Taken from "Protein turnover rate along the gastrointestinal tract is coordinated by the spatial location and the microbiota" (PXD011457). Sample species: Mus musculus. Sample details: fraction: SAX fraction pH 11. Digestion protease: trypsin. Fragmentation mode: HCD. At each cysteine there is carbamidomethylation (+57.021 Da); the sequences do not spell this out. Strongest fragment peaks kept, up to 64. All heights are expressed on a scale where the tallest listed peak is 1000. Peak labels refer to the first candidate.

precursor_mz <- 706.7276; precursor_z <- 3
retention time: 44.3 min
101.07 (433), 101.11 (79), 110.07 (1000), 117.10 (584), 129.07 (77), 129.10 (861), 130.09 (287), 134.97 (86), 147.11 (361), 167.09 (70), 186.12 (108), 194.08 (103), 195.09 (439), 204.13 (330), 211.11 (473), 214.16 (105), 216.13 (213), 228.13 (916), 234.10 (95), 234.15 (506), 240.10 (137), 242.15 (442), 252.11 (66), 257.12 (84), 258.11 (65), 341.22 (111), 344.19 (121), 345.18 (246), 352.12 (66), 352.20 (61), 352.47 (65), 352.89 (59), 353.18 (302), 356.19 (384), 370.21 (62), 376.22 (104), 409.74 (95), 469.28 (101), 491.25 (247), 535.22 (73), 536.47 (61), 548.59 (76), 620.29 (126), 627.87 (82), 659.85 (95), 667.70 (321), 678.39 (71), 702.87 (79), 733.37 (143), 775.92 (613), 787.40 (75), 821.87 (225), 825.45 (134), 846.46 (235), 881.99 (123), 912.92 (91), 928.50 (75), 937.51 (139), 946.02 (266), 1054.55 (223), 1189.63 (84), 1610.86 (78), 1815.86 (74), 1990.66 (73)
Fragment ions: 147.11: y1 +K, 234.15: y2 +S, 491.25: y4 +EQ, 620.29: y5 +E, 733.37: y6 +L, 846.46: y7 +L, 1054.55: y9 +HA, 775.92: y13 2+, 825.45: y14 2+ +V, 881.99: y15 2+ +L, 946.02: y16 2+ +Q, 228.13: b2 +VQ, 356.19: b3 +Q, 469.28: b4 +L, 129.10: y1-H2O, 130.09: y1-NH3, 216.13: y2-H2O, 344.19: y3-H2O, 345.18: y3-NH3, 937.51: y16-NH3 2+, 211.11: b2-NH3, 214.16: internal QL-CO, 240.10: internal EQ-H2O, 242.15: internal QL, 257.12: internal QQ, 258.11: internal EQ, 341.22: internal QLV, 370.21: internal QQL, 101.07: immonium Q, 101.11: immonium K, 110.07: immonium H
Candidate: VQQLVPKRDHALLEEQSK, probability 99%
Modifications: none | Mass error: +0.8 ppm | Matched intensity: 68% | Backbone bonds with an ion: 11 of 17 | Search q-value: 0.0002 | From protein: Alpha-actinin-4 (Actn4, P57780) | Protein positions: 627-644 | Protein's organism: Mus musculus | Precursor neutral mass: 2117.161 Da | Stretches of unproven order: V1-Q2, P6-D9, H10-A11, E15-Q16